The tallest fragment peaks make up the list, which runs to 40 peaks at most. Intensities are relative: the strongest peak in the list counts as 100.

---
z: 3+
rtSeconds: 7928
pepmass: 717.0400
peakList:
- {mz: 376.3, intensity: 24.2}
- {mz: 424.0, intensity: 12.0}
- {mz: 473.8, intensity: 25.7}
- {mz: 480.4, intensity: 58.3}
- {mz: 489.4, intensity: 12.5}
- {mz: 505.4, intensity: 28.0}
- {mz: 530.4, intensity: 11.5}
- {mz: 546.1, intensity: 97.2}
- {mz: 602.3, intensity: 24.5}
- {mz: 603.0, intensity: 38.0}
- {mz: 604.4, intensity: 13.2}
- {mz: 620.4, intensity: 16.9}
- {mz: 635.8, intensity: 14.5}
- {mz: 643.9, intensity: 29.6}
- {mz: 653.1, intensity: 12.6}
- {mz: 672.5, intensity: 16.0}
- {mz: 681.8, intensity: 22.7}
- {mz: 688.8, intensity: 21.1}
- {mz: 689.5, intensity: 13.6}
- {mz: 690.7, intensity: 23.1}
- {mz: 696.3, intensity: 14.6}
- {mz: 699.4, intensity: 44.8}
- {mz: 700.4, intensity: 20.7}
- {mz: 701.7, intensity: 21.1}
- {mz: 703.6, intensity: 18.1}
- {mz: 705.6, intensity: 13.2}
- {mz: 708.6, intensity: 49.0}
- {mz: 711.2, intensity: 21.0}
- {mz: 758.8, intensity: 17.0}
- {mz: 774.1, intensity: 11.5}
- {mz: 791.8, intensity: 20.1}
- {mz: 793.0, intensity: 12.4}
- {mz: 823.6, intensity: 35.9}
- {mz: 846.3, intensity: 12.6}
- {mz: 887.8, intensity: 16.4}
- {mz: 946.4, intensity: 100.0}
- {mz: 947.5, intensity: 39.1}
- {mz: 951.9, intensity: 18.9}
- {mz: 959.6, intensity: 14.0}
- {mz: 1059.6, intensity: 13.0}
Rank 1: [+229.1629]-ELNM[+15.9949]IIMLPDETTDLR
Est. probability: 90%
Other possibilities: n/a
PTMs: a TMT 6/10/11-plex tag on the N-terminus and oxidation on M4 | Calculated monoisotopic mass: 2148.1009 Da | Explained intensity: 53% | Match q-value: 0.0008 | Neutral mass: 2148.098 Da
Annotation: y(8)(2+) (473.8); b(6)(2+) (480.4); y(9)(2+) (530.4); b(7)(2+) (546.1); b(8)(2+) (602.3); b(10)-18(2+) (699.4); b(10)(2+) (708.6); prec-18(3+) (711.2); b(12)(2+) (823.6); b(5) (846.3); y(8) (946.4); y(8) isotope (947.5); b(6) (959.6); y(9) (1059.6)

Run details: The sample comes from Homo sapiens. Digestion protease: trypsin. MS instrument: Orbitrap Fusion Lumos | fragmentation: CID. The fragment scans are low resolution (about ±0.5 m/z).